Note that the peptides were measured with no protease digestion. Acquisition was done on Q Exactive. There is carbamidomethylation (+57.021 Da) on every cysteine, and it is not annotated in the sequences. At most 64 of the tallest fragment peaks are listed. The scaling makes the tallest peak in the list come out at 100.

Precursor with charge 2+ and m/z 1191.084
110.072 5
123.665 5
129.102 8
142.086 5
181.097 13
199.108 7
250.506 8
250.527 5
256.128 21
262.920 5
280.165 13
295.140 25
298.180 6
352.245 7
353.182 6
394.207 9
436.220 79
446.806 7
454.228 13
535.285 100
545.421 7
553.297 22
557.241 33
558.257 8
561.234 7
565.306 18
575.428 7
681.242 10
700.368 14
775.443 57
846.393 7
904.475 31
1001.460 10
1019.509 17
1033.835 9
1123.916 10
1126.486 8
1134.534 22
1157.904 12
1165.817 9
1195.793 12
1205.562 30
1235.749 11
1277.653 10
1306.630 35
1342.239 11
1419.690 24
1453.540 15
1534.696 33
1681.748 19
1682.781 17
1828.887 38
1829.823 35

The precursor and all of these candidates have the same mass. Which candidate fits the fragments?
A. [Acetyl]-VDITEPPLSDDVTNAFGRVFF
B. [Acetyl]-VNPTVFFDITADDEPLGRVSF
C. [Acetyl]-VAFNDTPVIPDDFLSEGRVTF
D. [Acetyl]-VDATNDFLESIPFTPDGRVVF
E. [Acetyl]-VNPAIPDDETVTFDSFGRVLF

B, sequence [Acetyl]-VNPTVFFDITADDEPLGRVSF. The b and y ions that match come to 1 for A, 15 for B, 1 for C, 1 for D and 3 for E.

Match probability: 99%
Ions assigned: b1+ at 142.09, int. PT-H2O at 181.10, int. PT at 199.11, b2+ at 256.13, b3+ at 353.18, b4-H2O+ at 436.22, b4+ at 454.23, b5-H2O+ at 535.29, b5+ at 553.30, y5+ at 565.31, b6+ at 700.37, y7+ at 775.44, y8+ at 904.48, y9+ at 1019.51, y10+ at 1134.53, y11+ at 1205.56, y12+ at 1306.63, y13+ at 1419.69, y16+ at 1828.89